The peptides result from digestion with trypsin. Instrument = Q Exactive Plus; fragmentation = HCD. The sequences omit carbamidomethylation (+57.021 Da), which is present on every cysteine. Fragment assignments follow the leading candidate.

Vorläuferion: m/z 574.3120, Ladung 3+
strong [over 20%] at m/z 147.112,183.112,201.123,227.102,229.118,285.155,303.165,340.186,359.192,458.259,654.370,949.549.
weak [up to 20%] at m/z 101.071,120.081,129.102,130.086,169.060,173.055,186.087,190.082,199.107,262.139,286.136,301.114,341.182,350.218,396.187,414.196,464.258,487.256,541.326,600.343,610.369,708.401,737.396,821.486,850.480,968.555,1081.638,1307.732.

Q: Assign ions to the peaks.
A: 359.192 -> y3, 654.370 -> y11²⁺, 229.118 -> b2, 227.102 -> internal PE, 201.123 -> a2, 147.112 -> y1, 340.186 -> internal PEL, 458.259 -> y4, 1307.732 -> y11, 186.087 -> internal GQ, 708.401 -> y6, 199.107 -> internal PE-CO, 968.555 -> y8, 1081.638 -> y9, 737.396 -> internal PELFIH, 101.071 -> imm Q, 301.114 -> internal DGQ, 130.086 -> y1-NH3, 129.102 -> y1-H2O, 821.486 -> y7, 487.256 -> internal PELF, 262.139 -> y2, 350.218 -> internal HIV, 341.182 -> y3-H2O, 541.326 -> y9²⁺, 414.196 -> b4, 120.081 -> imm F, 286.136 -> b3, 173.055 -> internal DG, 396.187 -> b4-H2O

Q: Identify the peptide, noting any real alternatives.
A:
1. LDGQPELFIHIVPDK | almost certain, 99%